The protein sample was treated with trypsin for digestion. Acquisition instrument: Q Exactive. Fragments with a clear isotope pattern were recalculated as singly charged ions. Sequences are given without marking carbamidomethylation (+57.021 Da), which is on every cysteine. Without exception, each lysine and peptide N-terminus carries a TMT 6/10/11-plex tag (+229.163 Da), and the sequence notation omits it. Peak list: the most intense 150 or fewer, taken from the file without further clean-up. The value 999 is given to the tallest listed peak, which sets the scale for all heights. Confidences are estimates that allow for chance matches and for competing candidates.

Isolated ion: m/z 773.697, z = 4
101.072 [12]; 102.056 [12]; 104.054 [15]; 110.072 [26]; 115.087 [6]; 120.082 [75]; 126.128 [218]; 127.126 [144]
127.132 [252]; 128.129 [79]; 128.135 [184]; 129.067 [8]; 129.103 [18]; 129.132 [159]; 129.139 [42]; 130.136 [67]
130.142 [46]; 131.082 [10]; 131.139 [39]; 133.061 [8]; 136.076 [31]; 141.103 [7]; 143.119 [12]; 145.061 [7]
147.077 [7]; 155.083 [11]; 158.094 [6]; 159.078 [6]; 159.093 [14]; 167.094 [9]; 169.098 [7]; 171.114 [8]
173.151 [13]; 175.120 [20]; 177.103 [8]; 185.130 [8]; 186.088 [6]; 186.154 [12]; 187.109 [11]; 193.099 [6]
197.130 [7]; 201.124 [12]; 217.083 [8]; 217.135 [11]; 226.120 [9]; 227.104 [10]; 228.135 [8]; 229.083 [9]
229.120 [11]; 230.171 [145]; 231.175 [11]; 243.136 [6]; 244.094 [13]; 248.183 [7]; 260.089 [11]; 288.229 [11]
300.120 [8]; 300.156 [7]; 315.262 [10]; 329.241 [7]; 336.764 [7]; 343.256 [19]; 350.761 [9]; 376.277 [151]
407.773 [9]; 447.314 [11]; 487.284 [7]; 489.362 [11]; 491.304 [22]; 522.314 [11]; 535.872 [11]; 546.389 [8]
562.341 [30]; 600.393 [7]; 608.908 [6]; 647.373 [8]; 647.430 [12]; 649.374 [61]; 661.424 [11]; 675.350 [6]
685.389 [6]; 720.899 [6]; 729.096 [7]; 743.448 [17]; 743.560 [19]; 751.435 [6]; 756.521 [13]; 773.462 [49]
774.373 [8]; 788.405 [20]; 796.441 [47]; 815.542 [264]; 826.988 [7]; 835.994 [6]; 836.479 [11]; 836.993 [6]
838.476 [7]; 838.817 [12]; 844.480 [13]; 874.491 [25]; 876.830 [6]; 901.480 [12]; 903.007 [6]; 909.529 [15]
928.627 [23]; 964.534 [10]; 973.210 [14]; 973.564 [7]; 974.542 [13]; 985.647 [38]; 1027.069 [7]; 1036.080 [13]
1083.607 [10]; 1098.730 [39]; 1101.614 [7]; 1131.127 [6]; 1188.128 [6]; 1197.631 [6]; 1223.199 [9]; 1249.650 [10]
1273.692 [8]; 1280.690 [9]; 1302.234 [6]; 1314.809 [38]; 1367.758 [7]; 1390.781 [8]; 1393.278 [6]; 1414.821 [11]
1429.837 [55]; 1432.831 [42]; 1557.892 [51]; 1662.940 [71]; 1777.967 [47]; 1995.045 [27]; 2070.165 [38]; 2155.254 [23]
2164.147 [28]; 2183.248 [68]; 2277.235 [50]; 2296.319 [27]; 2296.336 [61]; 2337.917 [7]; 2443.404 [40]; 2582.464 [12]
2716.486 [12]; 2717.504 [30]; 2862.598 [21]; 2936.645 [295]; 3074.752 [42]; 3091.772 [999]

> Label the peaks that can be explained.
376.277: y1
491.304: y2
562.341: y3
649.374: y4
796.441: y5
909.529: y6
1662.940: y12
1777.967: y13
2164.147: y17
2277.235: y18
343.256: b1
350.761: b2²⁺
815.542: b3
928.627: b4
985.647: b5
1098.730: b6
600.393: b7²⁺
1314.809: b8
1429.837: b9
1557.892: b10
835.994: b11²⁺
2070.165: b14
2183.248: b15
2296.336: b16
2443.404: b17
2716.486: b20
1188.128: y19-NH3²⁺
826.988: b11-H2O²⁺
1027.069: b14-NH3²⁺
1083.607: b15-NH3²⁺
315.262: a1
2155.254: a15
3091.772: precursor
101.072: Q immonium
102.056: E immonium
120.082: F immonium
230.171: whole tag
126.128: tag reporter
127.126: tag reporter
127.132: tag reporter
128.129: tag reporter
128.135: tag reporter
129.132: tag reporter
129.139: tag reporter
130.136: tag reporter
130.142: tag reporter
131.139: tag reporter
231.175: whole tag isotope
2717.504: b20 isotope

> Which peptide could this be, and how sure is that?
1. LKDIGLTDDQIRENLLFSADK [99%]

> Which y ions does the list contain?
y1, y2, y3, y4, y5, y6, y12, y13, y17 and y18.

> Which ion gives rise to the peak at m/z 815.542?
The identity of the m/z 815.542 peak is b3: the first 3 residues (LKD), charge 1+.

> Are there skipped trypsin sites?
Yes, 2; the enzyme did not cut after K2 and R12.